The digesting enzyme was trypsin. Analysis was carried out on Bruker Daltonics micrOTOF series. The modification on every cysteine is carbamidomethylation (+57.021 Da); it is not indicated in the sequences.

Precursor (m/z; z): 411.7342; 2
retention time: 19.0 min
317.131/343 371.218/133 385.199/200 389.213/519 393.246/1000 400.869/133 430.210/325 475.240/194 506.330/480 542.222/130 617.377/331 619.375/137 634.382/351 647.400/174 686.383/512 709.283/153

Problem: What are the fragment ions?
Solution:
| m/z | ion |
|---|---|
| 393.246 | y3 +FVK |
| 506.330 | y4 +I |
| 634.382 | y5 +Q |
| 430.210 | b4 |
| 389.213 | internal-QIF |

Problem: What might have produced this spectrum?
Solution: GMQIFVK
Match confidence: fairly high

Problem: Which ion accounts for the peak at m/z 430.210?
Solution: m/z 430.210 = b4; the first 4 residues (GMQI), charge 1+.

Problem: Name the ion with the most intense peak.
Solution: Peak m/z 393.246 -> y3: the last 3 residues (FVK), charge 1+.

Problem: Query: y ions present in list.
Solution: y3, y4 and y5.

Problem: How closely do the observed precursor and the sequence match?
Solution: Calc. m/z 411.7307, error +8.4 ppm.